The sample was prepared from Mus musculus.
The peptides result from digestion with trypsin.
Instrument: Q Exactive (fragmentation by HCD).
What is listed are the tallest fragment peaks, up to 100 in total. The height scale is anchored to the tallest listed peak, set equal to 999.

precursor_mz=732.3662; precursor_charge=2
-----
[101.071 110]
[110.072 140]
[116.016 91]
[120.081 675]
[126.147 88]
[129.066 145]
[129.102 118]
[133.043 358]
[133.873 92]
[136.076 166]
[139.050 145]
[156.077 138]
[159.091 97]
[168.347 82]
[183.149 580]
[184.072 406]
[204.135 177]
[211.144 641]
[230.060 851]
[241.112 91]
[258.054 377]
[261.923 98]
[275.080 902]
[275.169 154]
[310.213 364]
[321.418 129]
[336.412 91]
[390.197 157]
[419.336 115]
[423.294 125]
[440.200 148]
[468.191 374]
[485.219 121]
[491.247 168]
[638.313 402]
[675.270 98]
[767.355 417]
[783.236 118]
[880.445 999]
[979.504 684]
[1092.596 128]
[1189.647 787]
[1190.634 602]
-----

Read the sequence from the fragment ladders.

Precursor: m/z 732.3662; charge: 2+; neutral mass: 1462.718 Da.

y series, read from the C-terminus, starting from water plus a proton (19.018):
y2 204.135: +185.117 = maybe G + K; order not shown
y3 275.169: +71.034 = A
y4 390.197: +115.028 = D
y5 491.247: +101.050 = T
y6 638.313: +147.066 = F
y7 767.355: +129.042 = E
y8 880.445: +113.090 = L/I
y9 979.504: +99.059 = V
y10 1092.596: +113.092 = L/I
y11 1189.647: +97.051 = P
From the final y ion to the whole peptide (MH+): 274.08 = maybe C(+57.02) + N; order not shown

The b series is read from the N-terminus and starts from a proton (1.007):
b2 275.080: +274.073 = maybe C(+57.02) + N; order not shown
b4 485.219: +210.139 = maybe L/I + P; order not shown

Result: [274.073]PLVLEFTDA[185.117], incomplete where a mass is shown. Leu and Ile weigh the same, so both are written L.

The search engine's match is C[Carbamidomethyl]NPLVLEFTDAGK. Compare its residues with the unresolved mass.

274.073 = C[Carbamidomethyl]N (calculated 274.074)
185.117 = GK (calculated 185.116)
Its calculated mass is 1462.713 Da, and the precursor gives 1462.718.

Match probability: 99%
Fragment matches:
internal AG-CO 101.07
immonium F 120.08
internal AG 129.07
y1-H2O 129.10
a1 133.04
internal PL-CO 183.15
y2 204.14
internal PL 211.14
b2-NH3 258.05
b2 275.08
y3 275.17
internal PLV 310.21
y4 390.20
internal PLVL 423.29
b4-NH3 468.19
b4 485.22
y5 491.25
y6 638.31
y7 767.36
y8 880.45
y9 979.50
y10 1092.60
y11 1189.65